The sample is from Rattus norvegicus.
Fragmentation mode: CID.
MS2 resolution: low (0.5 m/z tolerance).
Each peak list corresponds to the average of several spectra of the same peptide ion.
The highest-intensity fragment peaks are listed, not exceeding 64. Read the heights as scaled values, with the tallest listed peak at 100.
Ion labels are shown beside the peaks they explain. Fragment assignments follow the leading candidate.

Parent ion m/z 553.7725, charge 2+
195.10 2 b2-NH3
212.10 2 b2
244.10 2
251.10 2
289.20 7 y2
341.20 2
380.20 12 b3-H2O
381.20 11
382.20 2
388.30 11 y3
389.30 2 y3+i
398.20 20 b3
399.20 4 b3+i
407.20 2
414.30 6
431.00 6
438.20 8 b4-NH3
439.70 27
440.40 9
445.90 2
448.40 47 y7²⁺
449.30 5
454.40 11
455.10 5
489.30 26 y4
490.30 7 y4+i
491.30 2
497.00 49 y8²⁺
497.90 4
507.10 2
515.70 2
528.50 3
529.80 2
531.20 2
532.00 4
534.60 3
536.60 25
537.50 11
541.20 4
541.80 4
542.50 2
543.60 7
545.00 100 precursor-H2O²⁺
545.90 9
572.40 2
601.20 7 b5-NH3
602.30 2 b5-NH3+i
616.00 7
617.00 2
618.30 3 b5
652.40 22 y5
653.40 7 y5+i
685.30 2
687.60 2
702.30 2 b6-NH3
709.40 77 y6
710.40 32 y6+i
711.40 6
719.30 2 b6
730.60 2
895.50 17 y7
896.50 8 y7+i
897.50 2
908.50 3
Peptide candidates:
- NPWGYTVNR (99%)
Mods: none
Chemical formula: C50H71N15O14
Calculated monoisotopic mass: 1105.5305 Da
Protein: Alpha-S2-casein-like B (Csn1s2b, Q8CGR3)
Location: 85-93